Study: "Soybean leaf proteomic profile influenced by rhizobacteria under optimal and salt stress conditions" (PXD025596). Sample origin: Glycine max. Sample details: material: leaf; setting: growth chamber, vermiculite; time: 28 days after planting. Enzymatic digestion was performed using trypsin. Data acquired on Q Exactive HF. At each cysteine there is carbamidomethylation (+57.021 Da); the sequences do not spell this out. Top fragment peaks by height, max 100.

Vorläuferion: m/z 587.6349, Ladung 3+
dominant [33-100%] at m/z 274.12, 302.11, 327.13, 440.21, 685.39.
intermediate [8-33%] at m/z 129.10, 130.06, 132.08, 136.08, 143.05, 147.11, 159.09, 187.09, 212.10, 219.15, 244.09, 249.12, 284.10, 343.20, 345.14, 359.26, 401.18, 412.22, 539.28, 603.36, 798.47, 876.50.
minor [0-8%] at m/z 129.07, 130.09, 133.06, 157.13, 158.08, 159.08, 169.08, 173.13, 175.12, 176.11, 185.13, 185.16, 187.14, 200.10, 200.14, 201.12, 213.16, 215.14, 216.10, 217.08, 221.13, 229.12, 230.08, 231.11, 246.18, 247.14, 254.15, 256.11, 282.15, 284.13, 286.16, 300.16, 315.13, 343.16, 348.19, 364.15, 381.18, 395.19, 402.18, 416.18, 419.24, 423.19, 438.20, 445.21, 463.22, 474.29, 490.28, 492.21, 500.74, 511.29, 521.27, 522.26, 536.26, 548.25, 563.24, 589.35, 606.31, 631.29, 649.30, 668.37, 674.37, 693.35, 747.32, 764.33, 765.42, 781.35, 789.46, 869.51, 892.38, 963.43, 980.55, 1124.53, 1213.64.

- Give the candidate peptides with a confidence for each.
  DWVFTDQALPNDLVK (confidence 0.99)

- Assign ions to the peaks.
  129.10 y1-H2O, 130.09 y1-NH3, 147.11 y1, 157.13 int. AL-CO, 159.09 imm(W), 185.13 int. AL, 185.16 int. LV-CO, 200.10 int. QA, 201.12 int. DL-CO, 212.10 int. PN, 213.16 int. LV, 216.10 int. DQ-CO, 217.08 int. TD, 219.15 int. VF-CO, 221.13 int. FT-CO, 229.12 int. DL, 230.08 int. ND, 231.11 int. FT-H2O, 244.09 int. DQ, 246.18 y2, 247.14 int. VF, 249.12 int. FT, 274.12 a2, 284.10 b2-H2O, 286.16 y5-NH3++, 302.11 b2, 315.13 int. DQA, 327.13 int. PND, 343.16 int. NDL, 343.20 y6++, 345.14 int. TDQ, 348.19 int. VFT, 359.26 y3, 364.15 int. FTD, 401.18 b3, 416.18 int. TDQA, 440.21 int. LPND, 463.22 int. VFTD, 474.29 y4, 490.28 y9-H2O++, 492.21 int. FTDQ, 539.28 int. PNDLV, 548.25 b4, 631.29 b5-H2O, 649.30 b5, 685.39 y6, 764.33 b6, 798.47 y7, 869.51 y8, 892.38 b7, 1213.64 y11

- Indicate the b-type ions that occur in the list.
  b2, b3, b4, b5, b6 and b7.

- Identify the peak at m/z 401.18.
  At m/z 401.18: b3, corresponding to the first 3 residues (DWV), charge 1+.

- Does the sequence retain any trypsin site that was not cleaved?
  No.